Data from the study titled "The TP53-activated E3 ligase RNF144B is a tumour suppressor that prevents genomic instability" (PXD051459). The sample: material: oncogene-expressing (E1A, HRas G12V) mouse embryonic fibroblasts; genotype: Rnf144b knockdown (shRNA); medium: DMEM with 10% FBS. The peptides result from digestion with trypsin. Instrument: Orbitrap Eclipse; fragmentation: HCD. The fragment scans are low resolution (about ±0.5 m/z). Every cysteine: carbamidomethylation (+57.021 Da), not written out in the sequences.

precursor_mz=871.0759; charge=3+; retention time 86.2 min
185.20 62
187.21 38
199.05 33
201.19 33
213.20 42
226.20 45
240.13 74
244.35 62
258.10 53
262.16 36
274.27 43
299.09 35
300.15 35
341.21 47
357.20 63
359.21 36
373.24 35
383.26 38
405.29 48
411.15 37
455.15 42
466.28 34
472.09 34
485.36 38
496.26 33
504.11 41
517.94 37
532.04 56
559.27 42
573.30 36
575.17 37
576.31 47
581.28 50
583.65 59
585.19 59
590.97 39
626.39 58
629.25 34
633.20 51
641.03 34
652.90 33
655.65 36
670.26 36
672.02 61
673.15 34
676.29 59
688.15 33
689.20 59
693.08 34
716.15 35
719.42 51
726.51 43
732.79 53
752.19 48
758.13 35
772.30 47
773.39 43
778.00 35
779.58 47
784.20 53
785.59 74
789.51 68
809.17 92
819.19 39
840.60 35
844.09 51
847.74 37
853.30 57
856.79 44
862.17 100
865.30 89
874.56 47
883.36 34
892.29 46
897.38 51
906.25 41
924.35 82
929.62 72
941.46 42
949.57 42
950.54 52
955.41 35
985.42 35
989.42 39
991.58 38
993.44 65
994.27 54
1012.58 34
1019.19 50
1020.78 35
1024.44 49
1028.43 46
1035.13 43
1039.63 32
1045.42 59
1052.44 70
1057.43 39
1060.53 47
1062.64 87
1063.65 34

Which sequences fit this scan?
KETPGLYCLLGDVLQDHSCYDK
Assignment confidence: almost certain

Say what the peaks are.
809.17 -> y_6 | 865.30 -> prec-H2O 3+ | 1062.64 -> b_9 | 924.35 -> y_7 | 1052.44 -> y_8 | 789.51 -> b_7 | 993.44 -> y_16 2+ | 585.19 -> y_4 | 626.39 -> b_6 | 258.10 -> b_2 | 949.57 -> b_8 | 359.21 -> b_3 | 262.16 -> y_2 | 1063.65 -> b_9 isotope

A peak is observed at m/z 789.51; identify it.
Identity of m/z 789.51: b_7 - the first 7 residues (KETPGLY), charge 1+.

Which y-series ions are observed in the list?
y2, y4, y6, y7, y8 and y16.

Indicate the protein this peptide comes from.
Tetratricopeptide repeat protein 27 (Ttc27, Q8CD92), residues 500 to 521.

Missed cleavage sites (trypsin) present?
1 in total, after K1.